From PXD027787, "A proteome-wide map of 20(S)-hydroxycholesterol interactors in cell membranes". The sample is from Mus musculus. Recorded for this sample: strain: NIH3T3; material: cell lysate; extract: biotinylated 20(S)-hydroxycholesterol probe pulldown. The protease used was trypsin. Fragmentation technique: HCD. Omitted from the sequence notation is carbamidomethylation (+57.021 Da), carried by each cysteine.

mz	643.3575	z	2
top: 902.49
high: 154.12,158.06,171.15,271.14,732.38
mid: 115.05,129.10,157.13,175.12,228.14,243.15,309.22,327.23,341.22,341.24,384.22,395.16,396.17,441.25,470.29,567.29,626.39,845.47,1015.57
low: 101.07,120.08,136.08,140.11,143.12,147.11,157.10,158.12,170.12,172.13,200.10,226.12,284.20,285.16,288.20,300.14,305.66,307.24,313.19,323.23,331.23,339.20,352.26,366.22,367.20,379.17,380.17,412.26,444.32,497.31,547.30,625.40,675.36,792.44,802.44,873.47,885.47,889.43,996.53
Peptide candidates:
* [+43.0058]-NLLGLGQQMLR (confidence 85%)
PTMs: carbamylation on the N-terminus; Chemical formula: C54H96N18O16S; Precursor mass error: +2.5 ppm; Bond coverage: 9 of 10; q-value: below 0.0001; Protein match: High affinity cationic amino acid transporter 1 (Slc7a1, Q09143); Neutral mass: 1284.700 Da; Order taken from the database: Q8-M9
Ion assignments: y(8) (902.49); b(1) (158.06); b(2) (271.14); y(6) (732.38); y(9) (1015.57); b(3) (384.22); internal-GLG (228.14); y(7) (845.47); b(4) (441.25); y(1) (175.12); a(2) (243.15); internal-LGLG (341.22); b(3)-NH3 (367.20); y(5) (675.36); y(8)-NH3 (885.47); y(4) (547.30); y(2) (288.20); b(3)-H2O (366.22); internal-LLG (284.20); Q immonium (101.07)